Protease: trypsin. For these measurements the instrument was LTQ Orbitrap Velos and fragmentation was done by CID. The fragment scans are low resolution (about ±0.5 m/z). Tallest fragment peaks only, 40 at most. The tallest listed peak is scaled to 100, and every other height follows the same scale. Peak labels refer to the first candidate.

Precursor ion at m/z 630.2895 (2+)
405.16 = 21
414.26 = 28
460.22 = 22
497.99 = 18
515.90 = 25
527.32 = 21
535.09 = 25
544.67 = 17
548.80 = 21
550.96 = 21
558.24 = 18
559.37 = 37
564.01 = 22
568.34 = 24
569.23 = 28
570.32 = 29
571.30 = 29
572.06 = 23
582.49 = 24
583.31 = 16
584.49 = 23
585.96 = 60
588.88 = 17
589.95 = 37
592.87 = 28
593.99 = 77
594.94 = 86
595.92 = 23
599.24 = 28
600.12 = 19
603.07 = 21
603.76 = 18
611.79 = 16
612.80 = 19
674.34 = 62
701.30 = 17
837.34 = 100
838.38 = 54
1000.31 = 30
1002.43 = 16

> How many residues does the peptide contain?
It has 11 residues.

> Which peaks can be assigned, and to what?
y4+ at 460.22 | y5+ at 559.37 | y6+ at 674.34 | y7+ at 837.34 | b6+ at 701.30 | b9+ at 1000.31 | b4-H2O+ at 405.16 | y7+ isotope at 838.38

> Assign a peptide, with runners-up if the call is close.
DGSYYDVEAIK
Estimated confidence: confident

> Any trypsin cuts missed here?
It has none.

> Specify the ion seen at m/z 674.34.
Identity of m/z 674.34: y6+ - the last 6 residues (DVEAIK), charge 1+.

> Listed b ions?
b6 and b9.